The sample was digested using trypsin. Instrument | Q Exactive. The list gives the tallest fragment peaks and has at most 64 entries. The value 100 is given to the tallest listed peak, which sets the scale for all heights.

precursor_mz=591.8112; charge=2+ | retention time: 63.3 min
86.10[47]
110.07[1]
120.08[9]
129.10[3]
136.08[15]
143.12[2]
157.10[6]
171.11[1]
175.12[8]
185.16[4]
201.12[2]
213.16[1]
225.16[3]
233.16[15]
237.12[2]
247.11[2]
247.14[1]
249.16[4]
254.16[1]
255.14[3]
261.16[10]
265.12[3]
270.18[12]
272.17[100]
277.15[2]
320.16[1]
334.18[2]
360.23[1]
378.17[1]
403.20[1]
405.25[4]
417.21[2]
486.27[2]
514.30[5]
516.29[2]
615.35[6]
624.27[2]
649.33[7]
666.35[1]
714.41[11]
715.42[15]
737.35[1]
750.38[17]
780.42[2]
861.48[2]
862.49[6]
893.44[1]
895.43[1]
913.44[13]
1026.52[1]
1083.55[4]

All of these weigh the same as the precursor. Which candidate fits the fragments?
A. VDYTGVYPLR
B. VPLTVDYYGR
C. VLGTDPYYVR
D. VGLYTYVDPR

D (VGLYTYVDPR). The counts of b and y ions that match are 4 for A, 2 for B, 5 for C and 10 for D.

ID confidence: 99%
Peak assignments: 272.17 y2; 86.10 Imm-L/I; 750.38 y6; 136.08 Imm-Y; 913.44 y7; 270.18 b3; 175.12 y1; 649.33 y5; 157.10 b2; 1083.55 y9; 249.16 int. LY-CO; 255.14 y2-NH3; 265.12 int. YT; 129.10 a2; 237.12 int. YT-CO; 486.27 y4; 334.18 int. GLY; 247.11 int. YT-H2O; 277.15 int. LY; 143.12 int. GL-CO; 378.17 int. YVD; 254.16 y2-H2O; 171.11 int. GL; 893.44 b8-H2O; 1026.52 y8; 895.43 y7-H2O